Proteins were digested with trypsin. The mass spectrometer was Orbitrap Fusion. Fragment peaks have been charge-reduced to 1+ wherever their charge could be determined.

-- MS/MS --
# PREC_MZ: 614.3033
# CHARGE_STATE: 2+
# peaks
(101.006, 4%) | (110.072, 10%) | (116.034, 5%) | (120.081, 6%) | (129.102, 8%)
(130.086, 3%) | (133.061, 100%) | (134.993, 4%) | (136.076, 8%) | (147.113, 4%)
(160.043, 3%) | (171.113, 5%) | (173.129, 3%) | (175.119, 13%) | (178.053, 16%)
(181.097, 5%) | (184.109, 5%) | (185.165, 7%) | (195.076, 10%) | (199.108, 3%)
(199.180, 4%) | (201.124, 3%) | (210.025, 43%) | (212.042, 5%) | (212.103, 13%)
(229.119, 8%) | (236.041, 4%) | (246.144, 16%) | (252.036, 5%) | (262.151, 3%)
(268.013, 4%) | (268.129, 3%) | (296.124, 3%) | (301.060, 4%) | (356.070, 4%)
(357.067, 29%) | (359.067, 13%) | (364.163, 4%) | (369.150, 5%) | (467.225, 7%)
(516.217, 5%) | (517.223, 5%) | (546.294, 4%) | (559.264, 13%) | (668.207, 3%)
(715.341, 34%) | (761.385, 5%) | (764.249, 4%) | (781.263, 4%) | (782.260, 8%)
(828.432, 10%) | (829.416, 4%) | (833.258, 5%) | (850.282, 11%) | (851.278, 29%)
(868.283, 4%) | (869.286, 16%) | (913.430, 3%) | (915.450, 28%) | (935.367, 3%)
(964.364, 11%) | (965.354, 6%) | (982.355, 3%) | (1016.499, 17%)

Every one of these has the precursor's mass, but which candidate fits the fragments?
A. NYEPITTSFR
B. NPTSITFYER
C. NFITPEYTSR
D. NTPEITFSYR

Option: B; peptide: NPTSITFYER. b and y ions matched: 1 for A, 8 for B, 2 for C and 2 for D.

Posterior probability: 0.99
Peak labels: 175.12 [y1]; 467.23 [y3]; 715.34 [y5]; 828.43 [y6]; 915.45 [y7]; 1016.50 [y8]; 212.10 [b2]; 761.39 [b7]; 195.08 [b2-NH3]; 296.12 [b3-NH3]; 184.11 [a2]; 120.08 [imm. F]; 136.08 [imm. Y]